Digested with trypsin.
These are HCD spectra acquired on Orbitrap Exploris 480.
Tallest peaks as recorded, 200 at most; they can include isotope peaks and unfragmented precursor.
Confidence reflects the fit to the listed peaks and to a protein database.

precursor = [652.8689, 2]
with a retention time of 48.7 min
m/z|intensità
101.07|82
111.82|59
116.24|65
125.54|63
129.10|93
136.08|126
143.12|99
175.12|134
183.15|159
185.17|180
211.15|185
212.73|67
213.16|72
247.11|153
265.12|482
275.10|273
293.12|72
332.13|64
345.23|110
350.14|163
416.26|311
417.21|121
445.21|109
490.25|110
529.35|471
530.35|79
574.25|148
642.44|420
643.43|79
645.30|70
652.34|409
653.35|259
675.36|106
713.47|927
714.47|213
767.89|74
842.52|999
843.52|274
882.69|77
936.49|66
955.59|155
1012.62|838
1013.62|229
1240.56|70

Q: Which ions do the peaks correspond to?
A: 136.08 = imm. Y, 175.12 = y1+, 265.12 = a2+, 275.10 = b2-H2O+, 293.12 = b2+, 332.13 = b3-H2O+, 345.23 = y3+, 350.14 = b3+, 416.26 = y4+, 445.21 = b4-H2O+, 529.35 = y5+, 530.35 = y5+ isotope, 574.25 = b5-H2O+, 642.44 = y6+, 645.30 = b6-H2O+, 713.47 = y7+, 714.47 = y7+ isotope, 842.52 = y8+, 843.52 = y8+ isotope, 955.59 = y9+, 1012.62 = y10+, 1013.62 = y10+ isotope

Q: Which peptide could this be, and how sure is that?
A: EYGLEALLAAVR, 99%